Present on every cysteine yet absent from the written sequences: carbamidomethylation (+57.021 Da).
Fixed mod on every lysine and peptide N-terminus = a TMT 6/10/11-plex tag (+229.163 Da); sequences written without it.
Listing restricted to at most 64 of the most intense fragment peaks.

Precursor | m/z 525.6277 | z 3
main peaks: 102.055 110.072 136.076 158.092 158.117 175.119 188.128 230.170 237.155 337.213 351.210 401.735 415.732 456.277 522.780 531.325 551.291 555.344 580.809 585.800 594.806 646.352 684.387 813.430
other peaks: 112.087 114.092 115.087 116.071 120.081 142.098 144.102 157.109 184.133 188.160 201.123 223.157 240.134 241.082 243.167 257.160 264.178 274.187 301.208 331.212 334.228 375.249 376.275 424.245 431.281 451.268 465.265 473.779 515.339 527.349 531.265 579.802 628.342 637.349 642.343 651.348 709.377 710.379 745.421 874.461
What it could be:
1) SRVEEVDGSLVR (confidence 99%)
Theoretical neutral mass: 1573.8627 Da | Precursor mass error: -0.9 ppm | Taxon: Mus musculus
Peaks accounted for:
- y(1), 175.119
- y(2), 274.187
- y(5), 531.325
- y(6), 646.352
- y(7), 745.421
- y(8), 874.461
- b(2)²⁺, 237.155
- b(4)²⁺, 351.210
- b(5)²⁺, 415.732
- b(6)²⁺, 465.265
- b(7)²⁺, 522.780
- b(8)²⁺, 551.291
- b(9)²⁺, 594.806
- b(10)²⁺, 651.348
- y(1)-H2O, 157.109
- y(1)-NH3, 158.092
- y(2)-NH3, 257.160
- y(6)-H2O, 628.342
- b(2)-NH3, 456.277
- b(3)-NH3, 555.344
- b(4)-NH3, 684.387
- b(5)-NH3, 813.430
- b(9)-H2O²⁺, 585.800
- b(10)-H2O²⁺, 642.343
- SL internal, 201.123
- imm(E), 102.055
- imm(R-NH3), 112.087
- cleaved tag, 230.170

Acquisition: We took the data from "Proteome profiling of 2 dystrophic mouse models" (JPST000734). Origin (species): Mus musculus. Sample conditions: strain: C57BL/6 background; material: tibialis anterior muscle; health: mixed: healthy and Duchenne muscular dystrophy models; multiplexed genotypes: wild type, mdx, mdx52 (3 mice each); fraction: IEF fraction 57. Peptides were produced with trypsin as the protease. Acquired on Q Exactive with HCD.